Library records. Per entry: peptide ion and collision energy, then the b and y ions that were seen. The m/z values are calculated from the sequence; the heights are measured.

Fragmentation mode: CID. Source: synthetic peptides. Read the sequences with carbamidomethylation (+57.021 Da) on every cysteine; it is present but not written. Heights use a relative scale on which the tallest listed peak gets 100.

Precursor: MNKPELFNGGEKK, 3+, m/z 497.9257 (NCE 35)
680.865|100 <y12^2>
559.796|64 <y10^2>
632.336|57 <y6>
623.843|52 <y11^2>
461.272|46 <y4>
446.748|30 <y8^2>
609.285|29 <b11^2>
430.720|25 <b7^2>
600.281|25 <b5>
518.293|23 <y5>
390.206|20 <y7^2>
471.238|18 <b4>
673.332|18 <b12^2>
275.208|18 <y2>
713.365|15 <b6>
357.186|13 <b6^2>
779.405|11 <y7>
404.250|11 <y3>
246.091|11 <b2>
374.186|9 <b3>
544.763|9 <b10^2>
316.672|9 <y6^2>
860.433|9 <b7>
511.269|8 <y9^2>
516.253|7 <b9^2>
147.113|6 <y1>
300.644|5 <b5^2>
187.596|4 <b3^2>
231.140|4 <y4^2>
892.489|3 <y8>
1118.584|3 <y10>
236.123|2 <b4^2>
202.629|2 <y3^2>
1217.562|2 <b11>
974.476|2 <b8>
1031.498|1 <b9>
1021.531|1 <y9>

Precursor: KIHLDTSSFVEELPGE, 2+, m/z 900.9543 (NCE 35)
1499.774|100 <b13>
750.391|46 <b13^2>
302.135|33 <y3>
693.849|20 <b12^2>
1128.605|14 <b10>
1386.690|13 <b12>
827.428|12 <b15^2>
798.917|10 <b14^2>
1257.647|8 <b11>
882.468|7 <b8>
415.219|6 <y4>
1029.536|6 <b9>
607.356|3 <b5>
772.372|3 <y7>
673.304|2 <y6>
629.327|2 <b11^2>
795.436|2 <b7>
708.404|2 <b6>
564.806|2 <b10^2>
492.329|1 <b4>
1194.552|1 <y11>
1559.722|1 <y14>
780.365|1 <y14^2>
1006.473|1 <y9>
544.261|1 <y5>
379.245|1 <b3>
1309.579|1 <y12>
1093.505|1 <y10>
1422.663|1 <y13>
515.272|1 <b9^2>
919.441|1 <y8>
1672.807|1 <y15>
1653.848|1 <b15>

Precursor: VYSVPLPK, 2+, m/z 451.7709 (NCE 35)
640.403|100 <y6>
263.139|34 <b2>
803.466|5 <y7>
244.166|4 <y2>
553.371|4 <y5>
350.171|3 <b3>
402.237|2 <y7^2>
659.376|1 <b6>
227.655|1 <y4^2>
147.113|1 <y1>
357.250|1 <y3>
756.429|1 <b7>
546.292|1 <b5>
277.189|1 <y5^2>
320.705|1 <y6^2>

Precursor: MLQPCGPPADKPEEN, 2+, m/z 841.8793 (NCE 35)
1310.568|100 <y12>
655.788|79 <y12^2>
711.331|25 <b13^2>
775.853|25 <b14^2>
776.359|25 <y14^2>
996.463|20 <y9>
719.817|18 <y13^2>
373.190|17 <b3>
1053.485|14 <y10>
616.294|12 <y5>
488.199|10 <y4>
1195.560|9 <b11>
687.295|9 <b6>
646.810|7 <b12^2>
1067.465|7 <b10>
731.321|7 <y6>
952.438|5 <b9>
899.411|4 <y8>
1421.655|4 <b13>
630.274|4 <b5>
1292.613|3 <b12>
784.348|3 <b7>
1213.515|3 <y11>
598.284|2 <b11^2>
802.358|2 <y7>
498.735|2 <y9^2>
470.243|1 <b4>
245.132|1 <b2>
607.261|1 <y11^2>
881.401|1 <b8>
262.103|1 <y2>
527.246|1 <y10^2>
1438.627|1 <y13>
1551.711|1 <y14>
450.209|1 <y8^2>
391.146|1 <y3>
1550.698|1 <b14>

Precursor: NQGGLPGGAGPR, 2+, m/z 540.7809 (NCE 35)
611.326|100 <y7>
838.453|59 <y10>
470.236|34 <b5>
243.109|18 <b2>
781.432|10 <y9>
400.230|8 <y4>
483.759|7 <y11^2>
724.410|5 <y8>
357.152|5 <b4>
514.273|5 <y6>
329.193|5 <y3>
300.130|3 <b3>
457.252|2 <y5>
752.369|2 <b9>
272.172|1 <y2>
624.310|1 <b7>
567.289|1 <b6>
306.167|1 <y7^2>
175.119|1 <y1>
681.331|1 <b8>
906.443|1 <b11>
362.709|1 <y8^2>
809.390|1 <b10>
391.219|1 <y9^2>
966.512|1 <y11>

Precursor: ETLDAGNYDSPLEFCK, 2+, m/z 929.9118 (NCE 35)
1158.514|100 <y9>
995.450|82 <y8>
793.391|54 <y6>
880.423|46 <y7>
1329.578|37 <y11>
454.212|31 <y3>
583.254|20 <y4>
1400.615|16 <y12>
979.400|16 <b9>
1405.612|14 <b13>
865.391|13 <y15^2>
1272.557|12 <y10>
1066.432|10 <b10>
1515.642|10 <y13>
864.373|9 <b8>
814.867|9 <y14^2>
307.143|8 <y2>
701.310|8 <b7>
1552.680|6 <b14>
530.246|6 <b5>
758.325|6 <y13^2>
1276.569|6 <b12>
700.811|5 <y12^2>
665.293|4 <y11^2>
459.209|4 <b4>
498.229|3 <y8^2>
1712.711|3 <b15>
696.339|2 <y5>
587.267|2 <b6>
1163.485|2 <b11>
1628.726|1 <y14>
344.182|1 <b3>

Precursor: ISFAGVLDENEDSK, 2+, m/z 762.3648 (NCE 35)
949.411|100 <y8>
836.327|64 <y7>
1105.501|60 <y10>
662.307|39 <y12^2>
575.319|22 <b6>
1176.538|19 <y11>
1048.479|17 <y9>
688.403|17 <b7>
721.300|16 <y6>
592.257|11 <y5>
1290.585|10 <b12>
419.229|9 <b4>
803.430|7 <b8>
705.823|7 <y13^2>
932.472|7 <b9>
1323.606|5 <y12>
1175.558|5 <b11>
349.172|4 <y3>
478.214|4 <y4>
348.192|3 <b3>
1377.617|3 <b13>
476.250|2 <b5>
1410.638|2 <y13>
234.145|2 <y2>
1046.515|2 <b10>
524.743|1 <y9^2>
553.254|1 <y10^2>
475.209|1 <y8^2>

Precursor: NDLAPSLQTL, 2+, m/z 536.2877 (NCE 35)
414.198|100 <b4>
658.377|65 <y6>
343.161|57 <b3>
711.367|55 <b7>
729.414|21 <y7>
230.077|15 <b2>
511.251|11 <b5>
474.292|10 <y4>
842.498|10 <y8>
940.473|7 <b9>
561.324|6 <y5>
361.208|6 <y3>
598.283|5 <b6>
233.150|2 <y2>
957.525|2 <y9>
839.426|2 <b8>

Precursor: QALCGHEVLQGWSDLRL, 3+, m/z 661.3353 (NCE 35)
846.447|100 <y7>
603.346|89 <y5>
401.287|62 <y3>
847.901|51 <b15^2>
789.425|36 <y6>
891.951|27 <y15^2>
974.505|27 <y8>
516.314|26 <y4>
568.779|24 <b10^2>
690.330|22 <b12^2>
597.290|21 <b11^2>
544.298|21 <y9^2>
791.359|21 <b14^2>
487.756|20 <y8^2>
504.750|15 <b9^2>
835.409|15 <y14^2>
733.846|13 <b13^2>
288.203|11 <y2>
1087.589|11 <y9>
395.216|10 <y6^2>
1008.493|10 <b9>
667.298|9 <b6>
755.394|8 <y13^2>
448.208|7 <b8^2>
895.409|7 <b8>
530.239|7 <b5>
925.952|4 <b16^2>
1136.552|4 <b10>
423.727|4 <y7^2>
313.187|4 <b3>
593.833|4 <y10^2>
1193.573|3 <b11>
1186.658|3 <y10>
726.883|3 <y12^2>
927.470|3 <y16^2>
473.218|3 <b4>
398.674|2 <b7^2>
796.341|2 <b7>
334.153|1 <b6^2>
201.147|1 <y3^2>
1315.700|1 <y11>
302.177|1 <y5^2>
200.103|1 <b2>

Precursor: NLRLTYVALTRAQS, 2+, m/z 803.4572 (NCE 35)
750.936|100 <b13^2>
746.416|39 <y7>
746.436|39 <y13^2>
651.388|31 <b11^2>
555.301|27 <y10^2>
1109.595|25 <y10>
1222.679|25 <y11>
860.499|23 <b7>
1044.620|21 <b9>
931.536|21 <b8>
1008.547|19 <y9>
761.430|16 <b6>
845.484|16 <y8>
562.294|14 <y5>
689.894|13 <y12^2>
1145.668|12 <b10>
384.235|11 <b3>
675.378|9 <y6>
466.272|8 <b8^2>
573.338|8 <b10^2>
598.367|7 <b5>
497.319|6 <b4>
461.247|6 <y4>
1372.806|5 <b12>
423.246|4 <y8^2>
228.134|2 <b2>
1301.769|2 <b11>
1378.780|1 <y12>
234.108|1 <y2>

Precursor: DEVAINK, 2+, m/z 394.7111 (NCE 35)
544.345|100 <y5>
245.077|70 <b2>
445.277|62 <y4>
374.240|51 <y3>
415.182|35 <b4>
344.145|30 <b3>
147.113|17 <y1>
528.266|16 <b5>
261.156|13 <y2>
642.309|9 <b6>
673.388|6 <y6>
223.142|1 <y4^2>

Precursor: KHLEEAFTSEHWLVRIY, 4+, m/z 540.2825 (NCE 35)
725.878|100 <y11^2>
652.343|98 <y10^2>
601.819|44 <y9^2>
428.222|39 <b7^2>
354.687|32 <b6^2>
484.254|32 <y11^3>
655.312|28 <b11^2>
708.367|27 <b6>
761.396|25 <y12^2>
663.419|24 <y5>
478.745|23 <b8^2>
522.261|19 <b9^2>
550.335|18 <y4>
435.231|17 <y10^3>
493.782|14 <y7^2>
637.330|13 <b5>
849.498|10 <y6>
425.253|10 <y6^2>
508.288|10 <b4>
677.343|9 <y16^3>
451.266|8 <y3>
659.683|8 <b16^3>
855.436|8 <b7>
379.245|7 <b3>
558.303|7 <y8^2>
182.081|7 <y1>
319.169|6 <b5^2>
319.499|6 <b8^3>
437.211|6 <b11^3>
825.917|6 <y13^2>
748.352|4 <b12^2>
621.988|4 <b15^3>
332.213|4 <y5^2>
254.648|4 <b4^2>
329.524|4 <y7^3>
586.783|3 <b10^2>
266.161|3 <b2>
295.165|3 <y2>
631.656|2 <y15^3>
226.137|2 <y3^2>
569.954|2 <b14^3>
401.549|2 <y9^3>
854.428|2 <b14^2>
391.524|1 <b10^3>
804.894|1 <b13^2>
372.538|1 <y8^3>
986.557|1 <y7>
890.439|1 <y14^2>
348.510|1 <b9^3>
956.484|1 <b8>
1172.558|1 <b10>
170.101|1 <b4^3>
213.115|1 <b5^3>
932.479|1 <b15^2>
1115.600|1 <y8>
1202.632|1 <y9>
190.126|1 <b3^2>
1043.516|1 <b9>
1309.617|1 <b11>
1303.679|1 <y10>
536.932|1 <b13^3>
1015.510|1 <y16^2>

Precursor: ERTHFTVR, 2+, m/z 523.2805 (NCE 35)
458.759|100 <y7^2>
871.442|15 <b7>
760.410|15 <y6>
175.119|12 <y1>
659.362|8 <y5>
436.225|7 <b7^2>
386.690|6 <b6^2>
387.199|6 <b3>
286.151|5 <b2>
375.235|4 <y3>
671.326|3 <b5>
772.374|3 <b6>
330.185|3 <y5^2>
380.709|2 <y6^2>
274.187|2 <y2>
336.167|2 <b5^2>
916.511|1 <y7>

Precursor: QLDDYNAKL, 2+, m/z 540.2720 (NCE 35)
838.394|100 <y7>
445.277|91 <y4>
474.725|84 <b8^2>
260.197|77 <y2>
608.340|68 <y5>
331.234|48 <y3>
820.347|46 <b7>
723.367|38 <y6>
419.701|36 <y7^2>
242.150|23 <b2>
635.267|21 <b5>
948.442|16 <b8>
472.204|11 <b4>
357.177|10 <b3>
749.310|8 <b6>
951.478|6 <y8>
476.243|6 <y8^2>
362.187|2 <y6^2>
304.674|2 <y5^2>
223.142|1 <y4^2>